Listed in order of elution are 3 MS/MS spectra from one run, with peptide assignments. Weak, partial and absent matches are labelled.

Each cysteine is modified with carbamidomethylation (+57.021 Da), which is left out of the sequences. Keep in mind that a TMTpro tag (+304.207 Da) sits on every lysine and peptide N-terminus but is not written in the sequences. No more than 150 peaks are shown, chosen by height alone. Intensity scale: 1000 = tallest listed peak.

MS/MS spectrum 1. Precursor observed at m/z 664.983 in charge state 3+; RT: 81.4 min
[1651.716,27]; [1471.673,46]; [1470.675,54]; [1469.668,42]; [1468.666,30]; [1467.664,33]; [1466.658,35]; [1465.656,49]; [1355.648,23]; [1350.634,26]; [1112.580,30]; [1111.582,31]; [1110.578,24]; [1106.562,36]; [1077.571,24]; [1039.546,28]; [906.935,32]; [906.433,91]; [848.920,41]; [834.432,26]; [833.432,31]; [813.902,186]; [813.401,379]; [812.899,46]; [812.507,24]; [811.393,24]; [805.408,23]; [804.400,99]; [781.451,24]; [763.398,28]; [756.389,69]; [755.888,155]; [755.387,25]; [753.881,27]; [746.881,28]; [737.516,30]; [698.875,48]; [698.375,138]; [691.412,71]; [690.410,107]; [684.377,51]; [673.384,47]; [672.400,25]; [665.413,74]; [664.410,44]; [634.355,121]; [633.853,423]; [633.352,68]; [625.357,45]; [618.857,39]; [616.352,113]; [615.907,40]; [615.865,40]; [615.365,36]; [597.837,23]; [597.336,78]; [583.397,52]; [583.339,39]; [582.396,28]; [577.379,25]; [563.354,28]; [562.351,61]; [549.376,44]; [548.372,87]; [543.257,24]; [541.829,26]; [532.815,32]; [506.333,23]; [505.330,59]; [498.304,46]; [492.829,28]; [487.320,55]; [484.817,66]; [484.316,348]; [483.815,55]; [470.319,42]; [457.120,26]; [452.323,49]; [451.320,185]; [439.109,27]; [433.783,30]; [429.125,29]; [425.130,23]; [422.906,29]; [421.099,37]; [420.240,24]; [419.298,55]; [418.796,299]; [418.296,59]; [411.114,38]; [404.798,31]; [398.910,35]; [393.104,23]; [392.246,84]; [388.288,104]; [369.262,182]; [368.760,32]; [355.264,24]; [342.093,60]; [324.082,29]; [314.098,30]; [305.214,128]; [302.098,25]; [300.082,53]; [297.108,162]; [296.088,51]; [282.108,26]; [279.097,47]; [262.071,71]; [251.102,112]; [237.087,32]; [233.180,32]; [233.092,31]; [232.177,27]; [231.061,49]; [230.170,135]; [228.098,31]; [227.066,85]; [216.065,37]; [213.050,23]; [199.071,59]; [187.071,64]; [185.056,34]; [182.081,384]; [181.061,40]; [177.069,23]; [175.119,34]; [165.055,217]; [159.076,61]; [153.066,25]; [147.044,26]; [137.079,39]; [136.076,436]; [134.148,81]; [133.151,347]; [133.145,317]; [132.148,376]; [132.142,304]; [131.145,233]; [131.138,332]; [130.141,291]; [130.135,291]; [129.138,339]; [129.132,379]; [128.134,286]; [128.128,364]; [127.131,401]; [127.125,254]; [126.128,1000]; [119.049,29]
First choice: KVMDS(-h2o)DEDDADY
Conf.: 80%
Other possibilities: KVMDSD(-h2o)EDDADY, 5%
Protein's organism: Mus musculus
Fragment annotation for the leading candidate: 126.128: tag reporter | 127.125: tag reporter | 127.131: tag reporter | 128.128: tag reporter | 128.134: tag reporter | 129.132: tag reporter | 129.138: tag reporter | 130.135: tag reporter | 130.141: tag reporter | 131.138: tag reporter | 131.145: tag reporter | 132.142: tag reporter | 132.148: tag reporter | 133.145: tag reporter | 133.151: tag reporter | 134.148: tag reporter | 136.076: immonium Y | 137.079: immonium Y+i | 159.076: int. DA-CO | 182.081: y1 | 185.056: int. DS(-h2o) | 187.071: int. DA | 231.061: int. DD | 279.097: y2-H2O | 296.088: int. S(-h2o)DE-H2O | 297.108: y2 | 300.082: int. DS(-h2o)D | 302.098: int. DDA | 305.214: cleaved tag | 314.098: int. S(-h2o)DE | 369.262: b1^2 | 418.796: b2^2 | 419.298: b2^2+i | 429.125: int. DS(-h2o)DE | 484.316: b3^2 | 484.817: b3^2+i | 541.829: b4^2 | 633.853: b6^2 | 634.355: b6^2+i | 698.375: b7^2 | 698.875: b7^2+i | 737.516: b1 | 746.881: b8-H2O^2 | 755.888: b8^2 | 756.389: b8^2+i | 804.400: b9-H2O^2 | 813.401: b9^2 | 813.902: b9^2+i | 848.920: b10^2 | 906.433: b11^2 | 906.935: b11^2+i

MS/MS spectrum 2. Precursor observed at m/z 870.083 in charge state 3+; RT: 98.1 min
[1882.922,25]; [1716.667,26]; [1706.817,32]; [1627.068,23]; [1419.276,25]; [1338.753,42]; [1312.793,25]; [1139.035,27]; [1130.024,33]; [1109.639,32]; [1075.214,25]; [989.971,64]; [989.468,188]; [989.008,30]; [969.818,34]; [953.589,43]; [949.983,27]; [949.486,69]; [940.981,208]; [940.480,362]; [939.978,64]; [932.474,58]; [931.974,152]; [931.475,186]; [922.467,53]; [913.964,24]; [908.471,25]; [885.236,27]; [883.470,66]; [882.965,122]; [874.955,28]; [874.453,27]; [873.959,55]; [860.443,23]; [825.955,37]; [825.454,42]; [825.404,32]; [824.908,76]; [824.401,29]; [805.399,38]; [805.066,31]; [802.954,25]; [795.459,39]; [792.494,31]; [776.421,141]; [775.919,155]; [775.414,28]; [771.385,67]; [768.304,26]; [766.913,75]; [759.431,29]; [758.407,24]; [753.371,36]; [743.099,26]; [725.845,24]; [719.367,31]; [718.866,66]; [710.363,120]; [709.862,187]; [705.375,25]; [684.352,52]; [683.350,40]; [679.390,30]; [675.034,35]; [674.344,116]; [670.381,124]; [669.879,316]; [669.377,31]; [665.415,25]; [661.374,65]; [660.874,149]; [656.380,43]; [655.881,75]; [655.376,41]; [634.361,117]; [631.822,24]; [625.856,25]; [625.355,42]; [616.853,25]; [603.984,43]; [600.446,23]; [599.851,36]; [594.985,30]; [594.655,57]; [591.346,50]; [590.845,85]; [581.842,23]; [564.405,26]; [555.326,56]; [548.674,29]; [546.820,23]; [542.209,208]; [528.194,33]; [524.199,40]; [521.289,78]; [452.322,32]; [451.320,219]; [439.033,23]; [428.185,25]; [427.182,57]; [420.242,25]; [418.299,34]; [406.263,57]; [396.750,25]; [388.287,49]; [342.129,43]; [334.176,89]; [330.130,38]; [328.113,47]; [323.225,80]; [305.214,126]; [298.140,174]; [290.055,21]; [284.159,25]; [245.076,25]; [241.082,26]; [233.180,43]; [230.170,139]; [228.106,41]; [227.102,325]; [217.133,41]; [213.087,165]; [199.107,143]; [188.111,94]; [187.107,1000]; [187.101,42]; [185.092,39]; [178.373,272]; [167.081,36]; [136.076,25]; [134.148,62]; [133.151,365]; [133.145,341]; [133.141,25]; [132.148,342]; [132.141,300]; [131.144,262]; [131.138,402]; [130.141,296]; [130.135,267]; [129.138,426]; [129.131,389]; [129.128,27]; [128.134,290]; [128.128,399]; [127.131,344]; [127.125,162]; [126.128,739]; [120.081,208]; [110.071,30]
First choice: TDKSS(ph)ASAPDVDDPEAFPA
Conf.: 55%
Other possibilities: TDKS(ph)SASAPDVDDPEAFPA, 40%
Protein's organism: Mus musculus
Fragment annotation for the leading candidate: 120.081: immonium F | 126.128: tag reporter | 127.125: tag reporter | 127.131: tag reporter | 128.128: tag reporter | 128.134: tag reporter | 129.128: tag reporter | 129.131: tag reporter | 129.138: tag reporter | 130.135: tag reporter | 130.141: tag reporter | 131.138: tag reporter | 131.144: tag reporter | 132.141: tag reporter | 132.148: tag reporter | 133.141: tag reporter | 133.145: tag reporter | 133.151: tag reporter | 134.148: tag reporter | 185.092: int. PD-CO | 187.107: y2 | 188.111: y2+i | 199.107: int. PE-CO | 213.087: int. PD | 227.102: int. PE | 228.106: int. PE+i | 298.140: int. PEA | 305.214: cleaved tag | 328.113: int. DDP | 330.130: int. DVD | 334.176: y3 | 342.129: int. DPE | 406.263: b1 | 427.182: int. PDVD | 428.185: int. PDVD+i | 521.289: b2 | 542.209: int. PDVDD | 555.326: b5-H3PO4^2 | 590.845: b6-H3PO4^2 | 591.346: b6-H3PO4^2+i | 634.361: b7-H3PO4^2 | 669.879: b8-H3PO4^2 | 670.381: b8-H3PO4^2+i | 674.344: b7-H2O^2 | 683.350: b7^2 | 709.862: b8-H2O^2 | 710.363: b8-H2O^2+i | 718.866: b8^2 | 719.367: b8^2+i | 775.919: b10-H3PO4^2 | 776.421: b10-H3PO4^2+i | 824.908: b10^2 | 825.404: b10^2+i | 825.454: b11-H3PO4^2 | 825.955: b11-H3PO4^2+i | 882.965: b12-H3PO4^2 | 883.470: b12-H3PO4^2+i | 940.480: b13-H3PO4^2 | 940.981: b13-H3PO4^2+i | 953.589: b3 | 989.008: b14-H3PO4^2 | 989.468: b13^2 | 989.971: b13^2+i | 1109.639: b5-H3PO4 | 1338.753: b8-H3PO4

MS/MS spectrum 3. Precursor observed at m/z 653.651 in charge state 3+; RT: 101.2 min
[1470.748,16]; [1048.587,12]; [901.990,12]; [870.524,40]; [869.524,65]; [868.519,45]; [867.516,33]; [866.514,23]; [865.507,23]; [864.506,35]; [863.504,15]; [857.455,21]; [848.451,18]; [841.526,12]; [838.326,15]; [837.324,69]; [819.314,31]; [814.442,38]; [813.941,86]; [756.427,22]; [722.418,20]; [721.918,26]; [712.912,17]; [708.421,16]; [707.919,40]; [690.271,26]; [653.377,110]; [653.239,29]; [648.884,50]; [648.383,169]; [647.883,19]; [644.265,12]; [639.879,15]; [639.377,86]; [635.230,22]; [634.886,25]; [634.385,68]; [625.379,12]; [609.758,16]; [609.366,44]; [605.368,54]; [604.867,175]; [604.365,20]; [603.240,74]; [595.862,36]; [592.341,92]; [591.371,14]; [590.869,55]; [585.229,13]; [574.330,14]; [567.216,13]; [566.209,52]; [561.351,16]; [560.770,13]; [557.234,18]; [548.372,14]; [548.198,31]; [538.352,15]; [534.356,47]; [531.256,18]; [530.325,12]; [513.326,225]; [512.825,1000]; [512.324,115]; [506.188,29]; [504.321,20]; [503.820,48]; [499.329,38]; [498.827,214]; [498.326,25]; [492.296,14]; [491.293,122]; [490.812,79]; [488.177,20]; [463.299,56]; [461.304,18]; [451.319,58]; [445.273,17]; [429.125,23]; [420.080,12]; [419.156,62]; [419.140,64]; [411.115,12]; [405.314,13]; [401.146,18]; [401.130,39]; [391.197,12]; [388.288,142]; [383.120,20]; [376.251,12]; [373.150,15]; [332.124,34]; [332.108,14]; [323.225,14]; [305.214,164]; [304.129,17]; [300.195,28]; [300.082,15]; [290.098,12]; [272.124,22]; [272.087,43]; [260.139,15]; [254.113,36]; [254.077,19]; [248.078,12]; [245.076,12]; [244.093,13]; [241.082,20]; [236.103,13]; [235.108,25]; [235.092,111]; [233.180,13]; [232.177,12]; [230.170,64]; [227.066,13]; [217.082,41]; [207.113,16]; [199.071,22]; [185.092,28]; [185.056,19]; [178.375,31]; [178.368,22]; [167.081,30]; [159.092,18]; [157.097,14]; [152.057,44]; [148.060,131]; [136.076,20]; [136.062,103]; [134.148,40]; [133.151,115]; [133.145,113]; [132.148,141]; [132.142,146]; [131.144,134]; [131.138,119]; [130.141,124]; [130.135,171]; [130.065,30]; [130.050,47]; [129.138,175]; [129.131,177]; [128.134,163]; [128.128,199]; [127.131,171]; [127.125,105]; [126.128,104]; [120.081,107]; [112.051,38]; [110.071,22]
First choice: WTKPSSFS(ph)DSE
Conf.: 50%
Other possibilities: WTKPSS(ph)FSDSE, 25%; WTKPS(ph)SFSDSE, 20%
Protein's organism: Mus musculus
Fragment annotation for the leading candidate: 120.081: immonium F | 126.128: tag reporter | 127.125: tag reporter | 127.131: tag reporter | 128.128: tag reporter | 128.134: tag reporter | 129.131: tag reporter | 129.138: tag reporter | 130.050: y1-H2O | 130.135: tag reporter | 130.141: tag reporter | 131.138: tag reporter | 131.144: tag reporter | 132.142: tag reporter | 132.148: tag reporter | 133.145: tag reporter | 133.151: tag reporter | 134.148: tag reporter | 148.060: y1 | 157.097: int. PS-CO | 159.092: immonium W | 167.081: int. PS-H2O | 185.092: int. PS | 207.113: int. SF-CO | 217.082: y2-H2O | 235.092: y2 | 235.108: int. SF | 254.113: int. PSS-H2O | 272.124: int. PSS | 305.214: cleaved tag | 332.108: y3-H2O | 419.140: y4-H3PO4 | 463.299: a1 | 491.293: b1 | 492.296: b1+i | 503.820: b3-H2O^2 | 504.321: b3-H2O^2+i | 512.825: b3^2 | 513.326: b3^2+i | 534.356: int. TK | 561.351: b4^2 | 566.209: y5-H3PO4 | 567.216: y5-H3PO4+i | 574.330: b2-H2O | 592.341: b2 | 595.862: b5-H2O^2 | 604.867: b5^2 | 605.368: b5^2+i | 639.377: b6-H2O^2 | 639.879: b6-H2O^2+i | 648.383: b6^2 | 648.884: b6^2+i | 712.912: b7-H2O^2 | 721.918: b7^2 | 722.418: b7^2+i | 756.427: b8-H3PO4^2 | 813.941: b9-H3PO4^2 | 814.442: b9-H3PO4^2+i | 837.324: y8-H3PO4 | 838.326: y8-H3PO4+i | 857.455: b10-H3PO4^2

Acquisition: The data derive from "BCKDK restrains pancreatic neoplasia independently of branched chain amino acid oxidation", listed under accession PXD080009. The sample originates from Mus musculus. Sample details: material: pancreas tissue; extract: phosphopeptide enrichment (Fe-NTA). Digested with trypsin. The peptide ions were fragmented by HCD; the mass spectrometer was Orbitrap Fusion Lumos.